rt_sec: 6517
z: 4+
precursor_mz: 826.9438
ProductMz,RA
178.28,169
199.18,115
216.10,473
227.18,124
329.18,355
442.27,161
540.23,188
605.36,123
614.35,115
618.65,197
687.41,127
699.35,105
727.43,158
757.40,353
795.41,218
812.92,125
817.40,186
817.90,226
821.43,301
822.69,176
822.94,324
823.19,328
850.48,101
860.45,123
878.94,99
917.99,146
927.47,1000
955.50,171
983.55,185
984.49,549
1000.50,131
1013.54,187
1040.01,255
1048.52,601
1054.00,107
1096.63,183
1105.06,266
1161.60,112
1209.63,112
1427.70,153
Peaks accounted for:
  757.40 y13++
  821.43 y14++
  878.94 y15++
  927.47 y16++
  618.65 y16+++
  984.49 y17++
  1048.52 y18++
  699.35 y18+++
  1105.06 y19++
  1161.60 y20++
  216.10 b2
  329.18 b3
  442.27 b4
  614.35 b6
  727.43 b7
  983.55 b9
  1096.63 b10
  812.92 y14-NH3++
  1040.01 y18-NH3++
  822.69 prec-NH3++++
  199.18 int LL-CO
  227.18 int LL
  822.94 prec-NH3++++ isotope
  823.19 prec-NH3++++ 2nd isotope
Top candidate: SQLLTAIQQLIQNPDQPVSTINLVDDRER (highly likely, 90%)
Calculated monoisotopic mass: 3303.7423 Da | Error: +1.2 ppm | Matched intensity: 73% | From protein: Surfactin synthase subunit 3 (srfAC, Q08787) | Protein positions: 419-447 | Species: Bacillus subtilis | Precursor neutral mass: 3303.746 Da | Order taken from the database: S1-Q2, T5-A6, P17-R29

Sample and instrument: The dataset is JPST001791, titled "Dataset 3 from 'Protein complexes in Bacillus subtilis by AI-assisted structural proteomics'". Species sampled: Bacillus subtilis subsp. subtilis str. 168. Conditions of this sample: strain: 168; material: cells, soluble proteome; treatment: in-cell crosslinking with DSSO; extract: crosslinked peptides enriched by cation exchange and size exclusion chromatography. Cleavage enzyme: trypsin. The instrument was Orbitrap Fusion Lumos.